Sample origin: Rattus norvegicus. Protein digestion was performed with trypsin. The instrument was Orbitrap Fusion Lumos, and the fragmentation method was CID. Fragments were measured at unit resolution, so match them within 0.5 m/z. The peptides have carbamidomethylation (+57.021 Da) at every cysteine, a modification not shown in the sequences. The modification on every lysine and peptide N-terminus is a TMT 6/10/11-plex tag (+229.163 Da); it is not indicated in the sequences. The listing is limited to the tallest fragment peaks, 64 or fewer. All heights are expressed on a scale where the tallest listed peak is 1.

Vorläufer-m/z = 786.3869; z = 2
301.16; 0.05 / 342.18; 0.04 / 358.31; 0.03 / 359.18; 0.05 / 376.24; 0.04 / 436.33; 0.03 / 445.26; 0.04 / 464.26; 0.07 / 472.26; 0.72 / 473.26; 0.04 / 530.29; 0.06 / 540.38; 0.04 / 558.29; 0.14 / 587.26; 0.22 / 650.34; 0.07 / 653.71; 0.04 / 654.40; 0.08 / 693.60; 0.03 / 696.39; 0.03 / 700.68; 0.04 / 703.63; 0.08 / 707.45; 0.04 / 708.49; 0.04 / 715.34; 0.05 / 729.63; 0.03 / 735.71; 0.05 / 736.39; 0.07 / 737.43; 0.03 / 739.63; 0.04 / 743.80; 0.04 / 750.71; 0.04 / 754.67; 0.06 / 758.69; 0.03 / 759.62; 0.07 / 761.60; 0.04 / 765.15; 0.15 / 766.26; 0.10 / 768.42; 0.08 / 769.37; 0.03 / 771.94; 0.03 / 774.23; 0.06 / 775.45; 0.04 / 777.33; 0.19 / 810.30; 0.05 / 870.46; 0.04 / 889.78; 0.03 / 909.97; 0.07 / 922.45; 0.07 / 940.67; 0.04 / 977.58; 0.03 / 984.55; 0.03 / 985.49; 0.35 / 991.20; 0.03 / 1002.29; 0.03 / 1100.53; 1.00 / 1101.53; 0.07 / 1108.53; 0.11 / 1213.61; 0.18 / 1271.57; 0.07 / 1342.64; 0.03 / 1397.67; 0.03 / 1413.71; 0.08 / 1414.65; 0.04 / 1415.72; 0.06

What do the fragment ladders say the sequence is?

Neutral mass 1570.759 Da (precursor m/z 786.3869, 2+).

The y ladder begins at 19.018 (water plus a proton) and is read from the C-terminus:
y? 359.18: +340.16 = an unassigned stretch
y? 472.26: +113.08 = L/I
y? 587.26: +115.00 = D
y? 922.45: +335.19 = an unassigned stretch
y? 1108.53: +186.08 = W
y? 1271.57: +163.04 = Y
MH+ minus the last y ion: 300.20 = A with the terminal +229.16

In the b series, reading runs from the N-terminus and begins at a proton (1.007):
b1 301.16: +300.15 = A with the terminal +229.16
b2 464.26: +163.10 = Y
b3 650.34: +186.08 = W
b4 707.45: +57.11 = G
b5 870.46: +163.01 = Y
b6 985.49: +115.03 = D
b7 1100.53: +115.04 = D
b8 1213.61: +113.08 = L/I
b10 1397.67: +184.06 = a gap, perhaps A + L/I, or P + S
Last b -> MH+ - H2O (whole peptide): 156.09 = R

So far the sequence reads AYWGYDDL{184.06}R, with masses in place of the unread parts. I and L are not distinguished.

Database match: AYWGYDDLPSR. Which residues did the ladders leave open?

184.06: PS, 184.085 by calculation
Peptide mass: 1570.762 Da (calculated).

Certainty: 99%
Marked peaks: b1 301.16, y3-NH3 342.18, y3 359.18, a2 436.33, b2 464.26, y4 472.26, y4 iso1 473.26, y5 587.26, b3 650.34, b4 707.45, precursor-H2O++ 777.33, b5 870.46, y8 922.45, b6 985.49, b7 1100.53, b7 iso1 1101.53, y9 1108.53, b8 1213.61, y10 1271.57, b10 1397.67